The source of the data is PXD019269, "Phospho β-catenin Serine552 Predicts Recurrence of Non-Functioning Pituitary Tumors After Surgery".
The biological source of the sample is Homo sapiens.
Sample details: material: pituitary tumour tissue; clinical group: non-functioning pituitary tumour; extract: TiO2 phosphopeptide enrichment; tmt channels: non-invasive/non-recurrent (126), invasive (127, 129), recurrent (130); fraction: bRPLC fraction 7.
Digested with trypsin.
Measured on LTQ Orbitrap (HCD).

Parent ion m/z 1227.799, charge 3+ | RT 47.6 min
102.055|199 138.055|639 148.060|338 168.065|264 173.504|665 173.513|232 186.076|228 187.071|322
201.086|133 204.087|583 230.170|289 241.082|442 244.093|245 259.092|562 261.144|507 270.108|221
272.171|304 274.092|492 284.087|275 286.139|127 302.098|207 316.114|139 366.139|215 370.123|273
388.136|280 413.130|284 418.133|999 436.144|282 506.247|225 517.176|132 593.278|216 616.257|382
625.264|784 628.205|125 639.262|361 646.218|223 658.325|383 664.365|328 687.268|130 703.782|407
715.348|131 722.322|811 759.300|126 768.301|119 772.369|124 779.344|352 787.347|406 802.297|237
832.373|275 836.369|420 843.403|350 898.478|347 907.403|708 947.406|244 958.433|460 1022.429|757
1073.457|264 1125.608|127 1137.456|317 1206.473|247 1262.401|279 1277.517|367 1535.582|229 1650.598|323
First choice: [TMT6plex]-M[Oxidation]ESEGGADDS[Phospho]AEEGDLLDDDDNEDRGDDQLE, probability 99%
Modified residues: a TMT 6/10/11-plex tag on the N-terminus, oxidation on M1 and phosphorylation on S10 | Elemental formula: C136[13C]4H215N37[15N]O74PS | Monoisotopic mass: 3680.3792 Da | Bonds covered: 14 of 30 | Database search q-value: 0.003 | Observed mass: 3680.375 Da | Termini: one end was not made by the enzyme | Residues the ladder does not order: M1-E2, S10-L17, D19-E23, R25-Q29
Assigned peaks: imm E at 102.055 | y1 at 148.060 | intact tag at 230.170 | int(EGG) at 244.093 | y2 at 261.144 | int(GDL) at 286.139 | int(ADD) at 302.098 | int(EEG) at 316.114 | b2 at 506.247 | b3 at 593.278 | b4-CH4SO at 658.325 | b5-CH4SO at 715.348 | b4 at 722.322 | b6-CH4SO at 772.369 | b5 at 779.344 | y7 at 832.373 | b6 at 836.369 | b7-CH4SO at 843.403 | b7 at 907.403 | y8 at 947.406 | b8-CH4SO at 958.433 | b8 at 1022.429 | b9-CH4SO at 1073.457 | b9 at 1137.456 | b10-H3PO4 at 1206.473 | b11-H3PO4 at 1277.517 | y13 at 1535.582 | y14 at 1650.598